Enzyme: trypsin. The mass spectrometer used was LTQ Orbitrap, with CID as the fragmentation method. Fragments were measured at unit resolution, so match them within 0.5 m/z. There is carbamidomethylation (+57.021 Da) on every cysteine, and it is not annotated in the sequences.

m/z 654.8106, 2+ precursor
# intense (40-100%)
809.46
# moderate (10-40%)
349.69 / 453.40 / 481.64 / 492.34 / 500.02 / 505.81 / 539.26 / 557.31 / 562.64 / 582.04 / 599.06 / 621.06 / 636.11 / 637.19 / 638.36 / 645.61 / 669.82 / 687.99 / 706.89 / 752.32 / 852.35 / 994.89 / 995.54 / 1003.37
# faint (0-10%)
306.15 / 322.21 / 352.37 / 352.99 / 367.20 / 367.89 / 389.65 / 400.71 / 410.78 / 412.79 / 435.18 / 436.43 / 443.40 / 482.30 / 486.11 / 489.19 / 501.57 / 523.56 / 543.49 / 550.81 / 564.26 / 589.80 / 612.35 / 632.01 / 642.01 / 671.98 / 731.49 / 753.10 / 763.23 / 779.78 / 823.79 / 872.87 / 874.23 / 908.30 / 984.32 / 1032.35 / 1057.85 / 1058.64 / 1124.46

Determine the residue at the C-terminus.
Arginine (R).

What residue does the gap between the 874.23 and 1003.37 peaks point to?
Here the gap is 129.14, a match for glutamate (E) with its residue mass of 129.04.

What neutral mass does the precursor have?
1307.607 Da, which is the difference m/z − 1.00728 multiplied by 2.

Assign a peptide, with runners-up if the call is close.
ALESVGMWEMR, probability 99%

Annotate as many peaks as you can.
809.46 -> y_6, 621.06 -> y_4, 557.31 -> b_6, 645.61 -> prec-H2O(2+), 500.02 -> b_5, 995.54 -> y_8, 562.64 -> y_9(2+), 752.32 -> y_5, 539.26 -> b_6-H2O, 1003.37 -> b_9, 1124.46 -> y_9, 874.23 -> b_8, 908.30 -> y_7, 306.15 -> y_2, 435.18 -> y_3, 482.30 -> b_5-H2O

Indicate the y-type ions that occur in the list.
y2, y3, y4, y5, y6, y7, y8 and y9.